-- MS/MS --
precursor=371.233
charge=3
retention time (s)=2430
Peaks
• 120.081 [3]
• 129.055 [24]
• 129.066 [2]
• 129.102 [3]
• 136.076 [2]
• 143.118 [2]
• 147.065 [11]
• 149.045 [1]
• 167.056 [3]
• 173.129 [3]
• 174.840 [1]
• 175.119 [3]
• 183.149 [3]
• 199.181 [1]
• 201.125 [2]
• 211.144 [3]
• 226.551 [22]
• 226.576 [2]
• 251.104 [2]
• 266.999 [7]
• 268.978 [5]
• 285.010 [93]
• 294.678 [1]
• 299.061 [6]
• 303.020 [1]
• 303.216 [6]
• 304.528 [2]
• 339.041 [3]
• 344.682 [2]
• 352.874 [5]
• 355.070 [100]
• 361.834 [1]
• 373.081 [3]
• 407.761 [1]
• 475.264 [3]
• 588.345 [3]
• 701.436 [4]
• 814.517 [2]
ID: LSPLLLGDKR (prob. 90%)
Mods: none
Formula: C50H90N14O14
Monoisotopic mass: 1110.6761 Da
Explained intensity: 8%
Backbone bonds with an ion: 7 of 9
Neutral mass: 1110.677 Da
Order not shown by the fragments: L1-S2, G7-D8
Assignments:
173.129,a2
175.119,y1
201.125,b2
294.678,y5^2
303.216,y2
304.528,y8^3
407.761,y7^2
475.264,y4
588.345,y5
701.436,y6
814.517,y7

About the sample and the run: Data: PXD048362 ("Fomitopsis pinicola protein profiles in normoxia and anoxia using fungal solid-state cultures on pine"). Source species: Fomitopsis pinicola. Digestion: trypsin. Mass spectrometer: Orbitrap Exploris 480.